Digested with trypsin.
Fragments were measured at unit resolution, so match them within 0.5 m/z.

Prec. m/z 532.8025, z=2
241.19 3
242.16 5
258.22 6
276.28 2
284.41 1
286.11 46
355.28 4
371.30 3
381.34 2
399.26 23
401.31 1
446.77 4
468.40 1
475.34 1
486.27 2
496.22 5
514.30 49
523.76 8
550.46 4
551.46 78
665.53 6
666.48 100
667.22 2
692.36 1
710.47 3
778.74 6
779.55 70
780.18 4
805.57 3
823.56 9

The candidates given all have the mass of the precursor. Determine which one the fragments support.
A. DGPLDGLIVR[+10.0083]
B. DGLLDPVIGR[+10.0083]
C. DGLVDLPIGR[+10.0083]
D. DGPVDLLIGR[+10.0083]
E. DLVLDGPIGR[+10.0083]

B, which is DGLLDPVIGR[+10.0083]. b and y ions with a match: 3 for A, 13 for B, 8 for C, 7 for D and 5 for E.

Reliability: confident
Matched peaks:
- y6, 666.48
- y5, 551.46
- y7, 779.55
- b5, 514.30
- b3, 286.11
- b4, 399.26
- b8, 823.56
- precursor-H2O^2+, 523.76
- a3, 258.22
- b5-H2O, 496.22
- y2, 242.16
- y8^2+, 446.77
- y3, 355.28
- b7, 710.47
- a4, 371.30
- b8-H2O, 805.57